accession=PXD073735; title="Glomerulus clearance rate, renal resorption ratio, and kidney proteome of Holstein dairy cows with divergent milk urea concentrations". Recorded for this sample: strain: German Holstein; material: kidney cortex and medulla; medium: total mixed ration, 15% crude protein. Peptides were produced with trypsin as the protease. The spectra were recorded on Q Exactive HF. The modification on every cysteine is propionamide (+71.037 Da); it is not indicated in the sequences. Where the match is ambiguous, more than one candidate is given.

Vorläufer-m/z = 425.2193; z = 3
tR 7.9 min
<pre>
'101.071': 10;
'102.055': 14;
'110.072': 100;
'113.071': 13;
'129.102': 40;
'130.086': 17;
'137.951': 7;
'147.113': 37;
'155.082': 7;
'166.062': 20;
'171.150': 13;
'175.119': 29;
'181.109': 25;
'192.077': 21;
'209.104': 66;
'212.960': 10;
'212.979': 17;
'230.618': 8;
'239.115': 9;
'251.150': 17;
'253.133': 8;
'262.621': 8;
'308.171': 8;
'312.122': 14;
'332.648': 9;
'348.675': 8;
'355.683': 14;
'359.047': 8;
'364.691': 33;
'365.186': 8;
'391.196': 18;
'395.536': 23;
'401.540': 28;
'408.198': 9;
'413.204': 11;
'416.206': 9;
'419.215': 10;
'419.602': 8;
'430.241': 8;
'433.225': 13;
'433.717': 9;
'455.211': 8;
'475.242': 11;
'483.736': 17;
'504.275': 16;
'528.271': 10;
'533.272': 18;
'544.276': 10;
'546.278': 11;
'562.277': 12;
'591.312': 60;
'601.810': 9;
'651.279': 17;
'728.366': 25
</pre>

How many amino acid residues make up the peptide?
Residue count: 11.

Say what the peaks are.
102.055 = imm. E; 110.072 = imm. H; 175.119 = y(1); 181.109 = a(2); 209.104 = b(2); 239.115 = int TH; 308.171 = b(3); 355.683 = y(6)-H2O++; 364.691 = y(6)++; 391.196 = y(3); 401.540 = y(10)+++; 419.215 = parent-H2O+++; 433.225 = y(7)++; 475.242 = int HVTH; 483.736 = y(8)++; 504.275 = y(4); 528.271 = b(5)-H2O; 533.272 = y(9)++; 546.278 = b(5); 591.312 = y(5); 601.810 = y(10)++; 728.366 = y(6)

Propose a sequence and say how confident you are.
AHVTHHSISER
Chance of being right: 0.99